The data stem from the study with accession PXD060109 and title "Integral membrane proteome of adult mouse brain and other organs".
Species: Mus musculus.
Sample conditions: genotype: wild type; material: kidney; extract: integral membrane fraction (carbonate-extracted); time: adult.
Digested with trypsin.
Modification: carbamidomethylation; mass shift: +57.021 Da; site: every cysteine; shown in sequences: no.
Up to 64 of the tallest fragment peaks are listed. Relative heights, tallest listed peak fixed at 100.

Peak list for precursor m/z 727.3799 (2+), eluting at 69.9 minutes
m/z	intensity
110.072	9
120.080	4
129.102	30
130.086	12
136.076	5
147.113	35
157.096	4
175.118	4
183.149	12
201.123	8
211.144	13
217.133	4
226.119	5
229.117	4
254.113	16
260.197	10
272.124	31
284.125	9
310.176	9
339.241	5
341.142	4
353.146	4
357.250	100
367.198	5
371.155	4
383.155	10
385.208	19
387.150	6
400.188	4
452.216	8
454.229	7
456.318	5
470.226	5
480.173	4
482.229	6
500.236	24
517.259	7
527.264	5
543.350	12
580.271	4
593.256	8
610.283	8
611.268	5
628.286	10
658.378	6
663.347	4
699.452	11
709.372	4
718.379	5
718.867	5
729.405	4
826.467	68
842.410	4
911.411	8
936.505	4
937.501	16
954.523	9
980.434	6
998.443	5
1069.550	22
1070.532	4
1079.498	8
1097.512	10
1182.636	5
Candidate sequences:
1. (fo)-KDLDQPADSVPLK (0.90)
Modified residues: formylation on the N-terminus; Formula: C63H104N16O23; Calculated monoisotopic mass: 1452.7460 Da; Error: -0.5 ppm; Bonds covered: 11 of 12; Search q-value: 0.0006; Protein match: Cadherin-16 (Cdh16, O88338); Species: Mus musculus; Residues whose order the peaks leave open: P6-A7
Marked peaks:
129.102 → a_1
130.086 → y_1-NH3
147.113 → y_1
157.096 → b_1
183.149 → int PL-CO
201.123 → int DL-CO
211.144 → int PL
226.119 → int QP
229.117 → int DL
254.113 → b_2-H2O
260.197 → y_2
272.124 → b_2
284.125 → int PAD
339.241 → y_3-H2O
357.250 → y_3
367.198 → b_3-H2O
371.155 → int PADS
385.208 → b_3
454.229 → int LDQP
456.318 → y_4
470.226 → int PADSV
482.229 → b_4-H2O
500.236 → b_4
543.350 → y_5
610.283 → b_5-H2O
611.268 → b_5-NH3
658.378 → y_6
718.379 → precursor-H2O++
718.867 → precursor-NH3++
826.467 → y_8
911.411 → b_8
937.501 → y_9-NH3
954.523 → y_9
980.434 → b_9-H2O
998.443 → b_9
1069.550 → y_10
1079.498 → b_10-H2O
1097.512 → b_10
1182.636 → y_11